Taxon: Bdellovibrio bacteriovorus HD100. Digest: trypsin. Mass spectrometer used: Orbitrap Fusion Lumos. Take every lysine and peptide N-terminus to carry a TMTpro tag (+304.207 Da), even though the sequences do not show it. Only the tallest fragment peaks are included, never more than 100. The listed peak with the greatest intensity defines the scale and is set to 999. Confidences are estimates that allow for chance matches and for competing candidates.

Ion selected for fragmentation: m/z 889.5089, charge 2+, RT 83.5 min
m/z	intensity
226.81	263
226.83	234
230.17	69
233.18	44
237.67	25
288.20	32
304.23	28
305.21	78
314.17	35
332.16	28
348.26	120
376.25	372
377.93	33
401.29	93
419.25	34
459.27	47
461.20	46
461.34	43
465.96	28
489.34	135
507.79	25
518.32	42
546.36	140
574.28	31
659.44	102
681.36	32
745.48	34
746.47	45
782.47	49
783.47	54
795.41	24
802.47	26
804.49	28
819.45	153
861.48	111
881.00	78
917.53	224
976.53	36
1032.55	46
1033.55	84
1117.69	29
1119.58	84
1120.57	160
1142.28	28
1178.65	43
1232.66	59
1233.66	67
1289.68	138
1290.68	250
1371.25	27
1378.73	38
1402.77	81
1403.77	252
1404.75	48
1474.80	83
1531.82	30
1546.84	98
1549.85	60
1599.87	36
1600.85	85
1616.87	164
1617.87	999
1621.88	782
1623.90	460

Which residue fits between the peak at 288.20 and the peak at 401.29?
Gap 113.09: leucine or isoleucine (L/I), residue mass 113.08.

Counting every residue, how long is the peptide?
Residues: 14.

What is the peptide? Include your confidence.
ALGLSGNPYAELLR (confident, 99%)

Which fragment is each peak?
y2 (288.20); y3 (401.29); y7 (861.48); y9 (1032.55); y10 (1119.58); y11 (1232.66); y12 (1289.68); y13 (1402.77); b1 (376.25); b2 (489.34); b3 (546.36); b4 (659.44); b5 (746.47); b7 (917.53); a1 (348.26); a2 (461.34); parent-NH3^2 (881.00); internal AEL (314.17); internal PYA (332.16); internal PYAE (461.20); internal PYAEL (574.28); whole tag (305.21); y11 isotope (1233.66)